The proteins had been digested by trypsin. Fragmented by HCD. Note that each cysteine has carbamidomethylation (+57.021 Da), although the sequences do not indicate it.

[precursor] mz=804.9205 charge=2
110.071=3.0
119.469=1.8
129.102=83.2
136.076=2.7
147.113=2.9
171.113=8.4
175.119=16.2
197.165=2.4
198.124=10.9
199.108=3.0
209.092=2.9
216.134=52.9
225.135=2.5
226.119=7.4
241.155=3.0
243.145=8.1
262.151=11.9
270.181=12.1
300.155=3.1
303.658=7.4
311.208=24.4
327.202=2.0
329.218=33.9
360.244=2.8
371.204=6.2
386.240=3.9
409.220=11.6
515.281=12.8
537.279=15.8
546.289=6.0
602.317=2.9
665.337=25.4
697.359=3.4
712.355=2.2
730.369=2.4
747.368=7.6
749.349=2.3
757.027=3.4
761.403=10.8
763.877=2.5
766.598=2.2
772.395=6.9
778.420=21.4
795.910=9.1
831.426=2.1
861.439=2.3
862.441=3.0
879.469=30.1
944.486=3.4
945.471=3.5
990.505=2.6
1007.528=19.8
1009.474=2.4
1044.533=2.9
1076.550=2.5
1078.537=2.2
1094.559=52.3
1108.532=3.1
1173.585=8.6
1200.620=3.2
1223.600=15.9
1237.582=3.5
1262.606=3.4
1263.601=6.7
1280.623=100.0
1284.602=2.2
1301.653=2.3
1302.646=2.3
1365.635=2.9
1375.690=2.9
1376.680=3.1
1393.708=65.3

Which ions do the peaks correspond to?
175.119 (y1 +R) | 262.151 (y2 +S) | 409.220 (y3 +F) | 537.279 (y4 +Q) | 665.337 (y5 +Q) | 778.420 (y6 +L) | 879.469 (y7 +T) | 1007.528 (y8 +Q) | 1094.559 (y9 +S) | 1223.600 (y10 +E) | 1280.623 (y11 +G) | 1393.708 (y12 +L) | 697.359 (y12²⁺) | 761.403 (y13²⁺ +K) | 216.134 (b2 +SK) | 329.218 (b3 +L) | 386.240 (b4 +G) | 515.281 (b5 +E) | 602.317 (b6 +S) | 730.369 (b7 +Q) | 831.426 (b8 +T) | 1200.620 (b11 +LQQ) | 862.441 (y7-NH3) | 990.505 (y8-NH3) | 1076.550 (y9-H2O) | 1262.606 (y11-H2O) | 1263.601 (y11-NH3) | 1375.690 (y12-H2O) | 1376.680 (y12-NH3) | 198.124 (b2-H2O) | 199.108 (b2-NH3) | 311.208 (b3-H2O) | 712.355 (b7-H2O) | 795.910 (prec-H2O²⁺) | 171.113 (int LG) | 300.155 (int LGE)

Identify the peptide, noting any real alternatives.
SKLGESQTLQQFSR (very strong, 99%)

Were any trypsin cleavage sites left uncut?
Yes; the enzyme missed 1, after K2.

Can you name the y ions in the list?
y1, y2, y3, y4, y5, y6, y7, y8, y9, y10, y11, y12 and y13.